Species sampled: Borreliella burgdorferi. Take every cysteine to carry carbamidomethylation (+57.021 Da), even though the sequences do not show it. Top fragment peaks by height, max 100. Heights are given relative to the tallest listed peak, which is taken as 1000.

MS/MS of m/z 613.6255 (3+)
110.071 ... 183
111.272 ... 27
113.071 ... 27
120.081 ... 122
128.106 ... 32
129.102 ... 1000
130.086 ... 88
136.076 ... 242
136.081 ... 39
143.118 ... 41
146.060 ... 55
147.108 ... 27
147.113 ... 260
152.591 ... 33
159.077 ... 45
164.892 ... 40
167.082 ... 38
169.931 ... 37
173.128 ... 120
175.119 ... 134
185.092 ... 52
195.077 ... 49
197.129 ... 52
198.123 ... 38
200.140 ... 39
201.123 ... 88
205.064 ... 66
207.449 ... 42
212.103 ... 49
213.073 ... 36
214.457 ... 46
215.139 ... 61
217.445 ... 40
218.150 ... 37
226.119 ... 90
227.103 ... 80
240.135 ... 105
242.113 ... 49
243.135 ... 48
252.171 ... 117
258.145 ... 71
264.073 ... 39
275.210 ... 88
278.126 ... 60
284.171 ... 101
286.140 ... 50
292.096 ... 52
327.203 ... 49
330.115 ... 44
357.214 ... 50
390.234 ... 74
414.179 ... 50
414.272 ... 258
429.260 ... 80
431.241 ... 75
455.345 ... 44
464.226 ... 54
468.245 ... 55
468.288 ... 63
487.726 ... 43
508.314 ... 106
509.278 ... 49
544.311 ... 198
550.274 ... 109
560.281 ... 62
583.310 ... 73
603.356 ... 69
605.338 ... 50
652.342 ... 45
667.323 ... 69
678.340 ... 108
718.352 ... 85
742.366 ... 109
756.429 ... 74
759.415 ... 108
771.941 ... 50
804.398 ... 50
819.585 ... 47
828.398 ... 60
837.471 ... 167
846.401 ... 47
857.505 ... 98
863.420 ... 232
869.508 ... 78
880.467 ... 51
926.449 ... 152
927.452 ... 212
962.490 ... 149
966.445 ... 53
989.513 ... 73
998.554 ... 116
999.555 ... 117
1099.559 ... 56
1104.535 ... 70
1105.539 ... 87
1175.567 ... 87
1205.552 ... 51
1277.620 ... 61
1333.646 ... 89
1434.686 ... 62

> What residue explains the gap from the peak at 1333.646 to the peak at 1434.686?
Here the gap is 101.040, a match for threonine (T) with its residue mass of 101.048.

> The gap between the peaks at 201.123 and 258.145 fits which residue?
Here the gap is 57.022, a match for glycine (G) with its residue mass of 57.021.

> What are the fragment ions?
129.102: y1-18
147.113: y1
110.071: imm H
120.081: imm F
173.128: a2
759.415: y6
240.135: b3-18
284.171: y2
1333.646: y12
130.086: y1-17
201.123: b2
1105.539: y9 13C
1175.567: y10
431.241: y3
989.513: y8
258.145: b3
1104.535: y9
667.323: y12(2+)
1434.686: y13
560.281: y4
292.096: int(SGM[+15.9949])
414.179: int(EFH)

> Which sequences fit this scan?
ISGM[+15.9949]TGTADTEAKEFHK - 99%

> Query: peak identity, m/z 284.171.
The peak at m/z 284.171 is y2: the last 2 residues (HK), charge 1+.

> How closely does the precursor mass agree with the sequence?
+1.7 ppm, based on a calculated m/z of 613.6245.

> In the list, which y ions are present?
y1, y2, y3, y4, y6, y8, y9, y10, y12 and y13.